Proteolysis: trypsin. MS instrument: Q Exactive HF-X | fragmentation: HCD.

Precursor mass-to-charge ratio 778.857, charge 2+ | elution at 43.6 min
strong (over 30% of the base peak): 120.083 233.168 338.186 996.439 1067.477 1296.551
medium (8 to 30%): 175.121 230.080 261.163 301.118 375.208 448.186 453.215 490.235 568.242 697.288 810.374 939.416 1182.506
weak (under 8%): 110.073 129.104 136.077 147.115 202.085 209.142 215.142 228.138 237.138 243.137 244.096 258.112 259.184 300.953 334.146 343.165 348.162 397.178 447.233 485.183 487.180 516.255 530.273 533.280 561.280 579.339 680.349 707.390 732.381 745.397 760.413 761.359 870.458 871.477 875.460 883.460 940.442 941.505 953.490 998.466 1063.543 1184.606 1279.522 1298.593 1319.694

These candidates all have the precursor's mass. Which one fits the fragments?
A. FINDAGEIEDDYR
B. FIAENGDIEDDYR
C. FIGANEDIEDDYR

A: FINDAGEIEDDYR.

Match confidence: 99%
Peaks accounted for: 120.083 = imm. F; 136.077 = imm. Y; 175.121 = y1; 202.085 = int. ND-CO; 215.142 = int. EI-CO; 228.138 = int. IN; 230.080 = int. ND; 233.168 = a2; 243.137 = int. EI; 244.096 = int. DAG; 258.112 = int. AGE; 261.163 = b2; 301.118 = int. NDA; 338.186 = y2; 343.165 = int. IND; 375.208 = b3; 397.178 = y6-NH3²⁺; 453.215 = y3; 490.235 = b4; 568.242 = y4; 697.288 = y5; 810.374 = y6; 939.416 = y7; 996.439 = y8; 1067.477 = y9; 1182.506 = y10; 1279.522 = y11-NH3; 1296.551 = y11